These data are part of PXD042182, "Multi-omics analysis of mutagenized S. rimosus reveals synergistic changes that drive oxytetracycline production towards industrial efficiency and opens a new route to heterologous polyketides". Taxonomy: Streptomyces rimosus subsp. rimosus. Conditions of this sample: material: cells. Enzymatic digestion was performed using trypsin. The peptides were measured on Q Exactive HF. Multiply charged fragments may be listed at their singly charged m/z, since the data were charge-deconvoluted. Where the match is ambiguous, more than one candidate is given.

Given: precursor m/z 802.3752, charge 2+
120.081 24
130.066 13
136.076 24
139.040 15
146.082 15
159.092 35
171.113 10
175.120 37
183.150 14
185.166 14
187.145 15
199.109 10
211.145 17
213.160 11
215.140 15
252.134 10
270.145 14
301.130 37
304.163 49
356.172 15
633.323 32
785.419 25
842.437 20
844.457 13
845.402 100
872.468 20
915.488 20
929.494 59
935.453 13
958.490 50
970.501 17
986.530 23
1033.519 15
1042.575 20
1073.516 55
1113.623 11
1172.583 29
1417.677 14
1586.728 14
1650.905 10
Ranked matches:
- WGGMVDLPDTLDER (prob. 99%)
Chemical formula: C69H106N18O24S
Calculated monoisotopic mass: 1602.7348 Da
Mass error: +0.6 ppm
Explained intensity: 52%
Bond coverage: 9 of 13
Organism: Streptomyces rimosus
Precursor neutral mass: 1602.736 Da
Order not shown by the fragments: P8-D9, T10-D12
Peak labels: imm(W) = 159.092, y1 = 175.120, int LP-CO = 183.150, int TL-CO = 187.145, int LP = 211.145, int TL = 215.140, b3 = 301.130, y2 = 304.163, y5 = 633.323, y7 = 845.402, y8 = 958.490, y9 = 1073.516, y10 = 1172.583, y13 = 1417.677